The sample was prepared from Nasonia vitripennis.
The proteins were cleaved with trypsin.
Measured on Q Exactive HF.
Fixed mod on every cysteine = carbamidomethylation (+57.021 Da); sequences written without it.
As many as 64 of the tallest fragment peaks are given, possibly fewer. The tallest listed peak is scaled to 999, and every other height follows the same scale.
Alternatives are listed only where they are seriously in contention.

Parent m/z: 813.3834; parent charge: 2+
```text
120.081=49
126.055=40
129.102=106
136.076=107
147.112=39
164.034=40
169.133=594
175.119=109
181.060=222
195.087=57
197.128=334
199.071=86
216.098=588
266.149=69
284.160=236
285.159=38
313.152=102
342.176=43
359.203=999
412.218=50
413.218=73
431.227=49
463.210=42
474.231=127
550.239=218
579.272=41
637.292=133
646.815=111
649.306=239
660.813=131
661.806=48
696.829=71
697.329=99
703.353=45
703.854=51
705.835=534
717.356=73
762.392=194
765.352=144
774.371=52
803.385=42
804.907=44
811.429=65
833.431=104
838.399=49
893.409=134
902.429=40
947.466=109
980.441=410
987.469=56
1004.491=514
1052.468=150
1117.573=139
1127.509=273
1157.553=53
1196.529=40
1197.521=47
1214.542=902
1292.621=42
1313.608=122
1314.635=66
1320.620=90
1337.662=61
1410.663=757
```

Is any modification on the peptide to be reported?
No.

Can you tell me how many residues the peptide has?
14 residues long.

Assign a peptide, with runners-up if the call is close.
#1 SQPVSFSQQYDPSR (prob. 0.99)

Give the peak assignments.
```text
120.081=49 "imm(F)"
126.055=40 "none"
129.102=106 "none"
136.076=107 "imm(Y)"
147.112=39 "none"
164.034=40 "none"
169.133=594 "int(PV-CO)"
175.119=109 "y1"
181.060=222 "none"
195.087=57 "none"
197.128=334 "int(PV)"
199.071=86 "b2-NH3"
216.098=588 "b2"
266.149=69 "int(PVS-H2O)"
284.160=236 "int(PVS)"
285.159=38 "none"
313.152=102 "b3"
342.176=43 "y3-NH3"
359.203=999 "y3"
412.218=50 "b4"
413.218=73 "none"
431.227=49 "int(PVSF)"
463.210=42 "none"
474.231=127 "y4"
550.239=218 "none"
579.272=41 "none"
637.292=133 "y5"
646.815=111 "none"
649.306=239 "none"
660.813=131 "none"
661.806=48 "none"
696.829=71 "y12-H2O++"
697.329=99 "y12-H2O++ isotope"
703.353=45 "none"
703.854=51 "none"
705.835=534 "y12++"
717.356=73 "none"
762.392=194 "none"
765.352=144 "y6"
774.371=52 "none"
803.385=42 "none"
804.907=44 "none"
811.429=65 "none"
833.431=104 "none"
838.399=49 "none"
893.409=134 "y7"
902.429=40 "none"
947.466=109 "none"
980.441=410 "y8"
987.469=56 "none"
1004.491=514 "none"
1052.468=150 "none"
1117.573=139 "none"
1127.509=273 "y9"
1157.553=53 "none"
1196.529=40 "y10-H2O"
1197.521=47 "y10-NH3"
1214.542=902 "y10"
1292.621=42 "none"
1313.608=122 "y11"
1314.635=66 "none"
1320.620=90 "none"
1337.662=61 "none"
1410.663=757 "y12"
```